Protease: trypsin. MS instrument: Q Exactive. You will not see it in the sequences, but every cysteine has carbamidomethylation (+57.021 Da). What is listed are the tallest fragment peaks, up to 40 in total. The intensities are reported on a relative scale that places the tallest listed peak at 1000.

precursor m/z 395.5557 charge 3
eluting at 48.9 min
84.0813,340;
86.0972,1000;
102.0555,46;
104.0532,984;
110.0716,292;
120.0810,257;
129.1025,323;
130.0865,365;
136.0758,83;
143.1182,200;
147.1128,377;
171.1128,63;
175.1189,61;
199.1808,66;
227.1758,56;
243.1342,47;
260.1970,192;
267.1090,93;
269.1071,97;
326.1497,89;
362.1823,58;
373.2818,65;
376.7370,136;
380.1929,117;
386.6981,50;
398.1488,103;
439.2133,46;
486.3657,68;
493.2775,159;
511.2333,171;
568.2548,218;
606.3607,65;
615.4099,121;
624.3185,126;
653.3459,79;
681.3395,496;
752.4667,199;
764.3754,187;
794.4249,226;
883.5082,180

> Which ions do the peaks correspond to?
m/z 84.0813: immonium K-NH3
m/z 86.0972: immonium L/I
m/z 102.0555: immonium E
m/z 104.0532: immonium M
m/z 110.0716: immonium H
m/z 129.1025: y1-H2O
m/z 130.0865: y1-NH3
m/z 143.1182: internal-GL-CO
m/z 147.1128: y1
m/z 171.1128: internal-GL
m/z 199.1808: internal-LI-CO
m/z 227.1758: internal-LI
m/z 243.1342: internal-EL
m/z 260.1970: y2
m/z 267.1090: internal-HE
m/z 269.1071: internal-MH
m/z 362.1823: internal-HEL-H2O
m/z 373.2818: y3
m/z 376.7370: y6++
m/z 380.1929: internal-HEL
m/z 398.1488: internal-MHE
m/z 439.2133: internal-GLMH
m/z 486.3657: y4
m/z 493.2775: internal-HELI
m/z 511.2333: internal-LMHE
m/z 615.4099: y5
m/z 752.4667: y6
m/z 883.5082: y7

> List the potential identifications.
MGLMHELIIK - secure, 99%

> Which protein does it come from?
Acetyltransferase, GNAT family (TPHV1_400005, A0A0B7GVJ5, Treponema phagedenis), residues 105 to 114 (other genes whose proteins hold it: 1).

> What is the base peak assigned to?
m/z 86.0972 corresponds to immonium L/I, i.e. the immonium ion of leucine or isoleucine.

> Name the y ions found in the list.
y1, y2, y3, y4, y5, y6 and y7.